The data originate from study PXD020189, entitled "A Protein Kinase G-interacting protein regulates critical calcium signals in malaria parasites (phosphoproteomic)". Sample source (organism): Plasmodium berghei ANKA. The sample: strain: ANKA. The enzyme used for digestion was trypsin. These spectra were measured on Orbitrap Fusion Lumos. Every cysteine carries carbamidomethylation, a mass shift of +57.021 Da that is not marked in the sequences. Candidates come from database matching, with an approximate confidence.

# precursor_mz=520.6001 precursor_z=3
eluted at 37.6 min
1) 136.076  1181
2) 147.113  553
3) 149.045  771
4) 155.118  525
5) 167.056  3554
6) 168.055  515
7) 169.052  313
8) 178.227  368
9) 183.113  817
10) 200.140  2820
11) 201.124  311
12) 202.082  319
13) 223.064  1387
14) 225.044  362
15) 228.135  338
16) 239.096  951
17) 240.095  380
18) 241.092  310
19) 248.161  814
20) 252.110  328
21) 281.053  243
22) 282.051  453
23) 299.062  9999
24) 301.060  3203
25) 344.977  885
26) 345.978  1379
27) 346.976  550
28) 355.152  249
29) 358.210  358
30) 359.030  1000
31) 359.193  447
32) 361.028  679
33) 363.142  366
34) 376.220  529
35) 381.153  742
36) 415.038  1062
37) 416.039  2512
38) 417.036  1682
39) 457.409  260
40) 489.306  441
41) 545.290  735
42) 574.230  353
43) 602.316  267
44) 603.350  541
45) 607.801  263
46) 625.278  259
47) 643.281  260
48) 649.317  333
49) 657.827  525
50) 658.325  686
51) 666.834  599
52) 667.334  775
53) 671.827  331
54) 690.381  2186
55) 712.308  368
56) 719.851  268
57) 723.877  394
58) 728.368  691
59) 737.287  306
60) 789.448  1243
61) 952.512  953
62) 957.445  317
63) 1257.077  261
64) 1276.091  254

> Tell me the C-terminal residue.
Lysine [K].

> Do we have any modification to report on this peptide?
No, nothing to report.

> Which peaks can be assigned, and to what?
- 147.11: y1 +K
- 248.16: y2 +T
- 376.22: y3 +Q
- 489.31: y4 +I
- 603.35: y5 +N
- 690.38: y6 +S
- 789.45: y7 +V
- 952.51: y8 +Y
- 545.29: y9²⁺ +H
- 602.32: y10²⁺ +N
- 666.83: y11²⁺ +E
- 228.14: b2 +NL
- 957.45: b8
- 358.21: y3-H2O
- 359.19: y3-NH3
- 657.83: y11-H2O²⁺
- 658.33: y11-NH3²⁺
- 200.14: a2
- 363.14: int(ENH-H2O)
- 381.15: int(ENH)
- 136.08: imm(Y)
- 667.33: y11²⁺ isotope

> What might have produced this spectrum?
NLENHYVSNIQTK
Probability: 99%

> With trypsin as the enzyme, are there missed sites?
There are none.